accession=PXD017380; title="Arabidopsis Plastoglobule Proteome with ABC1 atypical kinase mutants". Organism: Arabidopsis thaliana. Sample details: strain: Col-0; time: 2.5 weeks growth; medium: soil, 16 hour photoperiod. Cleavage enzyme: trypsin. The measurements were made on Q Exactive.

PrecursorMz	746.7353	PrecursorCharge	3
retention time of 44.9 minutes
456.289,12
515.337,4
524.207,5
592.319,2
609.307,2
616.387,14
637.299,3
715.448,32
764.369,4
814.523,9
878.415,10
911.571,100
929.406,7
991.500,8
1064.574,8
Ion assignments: y8^2 (456.289) | y4 (515.337) | a5 (609.307) | y5 (616.387) | b5 (637.299) | y6 (715.448) | y7 (814.523) | y8 (911.571) | b7 (929.406)
Leading candidate: FFNDIYELEGVPVVTVQLR [90%]
Modified residues: none
Theoretical neutral mass: 2237.1732 Da
Intensity explained: 83%
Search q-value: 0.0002
Precursor neutral mass: 2237.184 Da
Order not shown by the fragments: F1-I5, Y6-E7, L8-V11, V16-R19